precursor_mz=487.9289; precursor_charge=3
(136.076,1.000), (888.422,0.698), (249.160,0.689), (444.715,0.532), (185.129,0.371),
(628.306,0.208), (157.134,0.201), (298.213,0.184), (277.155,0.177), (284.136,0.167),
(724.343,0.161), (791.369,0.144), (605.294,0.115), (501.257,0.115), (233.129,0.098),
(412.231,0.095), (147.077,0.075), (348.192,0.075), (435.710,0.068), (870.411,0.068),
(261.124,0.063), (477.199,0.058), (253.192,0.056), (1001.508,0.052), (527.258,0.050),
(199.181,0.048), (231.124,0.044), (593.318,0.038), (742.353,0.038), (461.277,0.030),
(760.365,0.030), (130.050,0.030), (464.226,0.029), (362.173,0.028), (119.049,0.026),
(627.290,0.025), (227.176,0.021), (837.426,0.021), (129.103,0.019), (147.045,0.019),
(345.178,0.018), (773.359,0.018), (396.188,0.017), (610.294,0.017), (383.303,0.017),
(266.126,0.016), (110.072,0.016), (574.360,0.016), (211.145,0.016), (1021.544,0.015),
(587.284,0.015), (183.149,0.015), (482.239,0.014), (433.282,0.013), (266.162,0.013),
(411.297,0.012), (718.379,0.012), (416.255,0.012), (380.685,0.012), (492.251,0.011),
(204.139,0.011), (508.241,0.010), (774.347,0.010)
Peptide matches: {"YLALLPYTDKHQ": "99%"}
Mods: none
Molecular formula: C69H104N16O19
Calculated monoisotopic mass: 1460.7664 Da
Precursor mass error: -1.0 ppm
Share of listed intensity explained: 92%
Backbone bonds with an ion: 10 of 11
From protein: Small ribosomal subunit protein bS18 (rpsR, Q9KUZ0)
Location: 64-75
Protein's organism: Vibrio cholerae
Neutral mass: 1460.765 Da
Order not fixed by the main ion series: Y1-L2
Interpreted peaks: 110.07 is imm. H, 130.05 is y1-NH3, 136.08 is imm. Y, 147.08 is y1, 157.13 is internal LA-CO, 183.15 is internal LP-CO, 185.13 is internal LA, 199.18 is internal LL-CO, 211.15 is internal LP, 227.18 is internal LL, 233.13 is internal PY-CO, 249.16 is a2, 261.12 is internal PY, 266.13 is y2-H2O, 266.16 is internal KH, 277.16 is b2, 284.14 is y2, 298.21 is internal LAL, 345.18 is internal TDK, 348.19 is b3, 362.17 is internal PYT, 396.19 is y6++, 411.30 is internal LALL, 412.23 is y3, 433.28 is a4, 435.71 is y7-H2O++, 444.72 is y7++, 461.28 is b4, 477.20 is internal PYTD, 482.24 is internal TDKH, 492.25 is y8-H2O++, 501.26 is y8++, 508.24 is internal YTDK, 527.26 is y4, 574.36 is b5, 593.32 is y10++, 605.29 is internal PYTDK, 610.29 is y5-H2O, 628.31 is y5, 742.35 is internal PYTDKH, 773.36 is y6-H2O, 774.35 is y6-NH3, 791.37 is y6, 870.41 is y7-H2O, 888.42 is y7, 1001.51 is y8

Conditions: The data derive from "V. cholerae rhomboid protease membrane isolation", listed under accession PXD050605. The sample under study is from Vibrio cholerae O1 biovar El Tor str. N16961. The sample: strain: N16961; material: membrane fraction; fraction: gel band 10. Protease: trypsin. Mass spectrometer used: Orbitrap Fusion Lumos.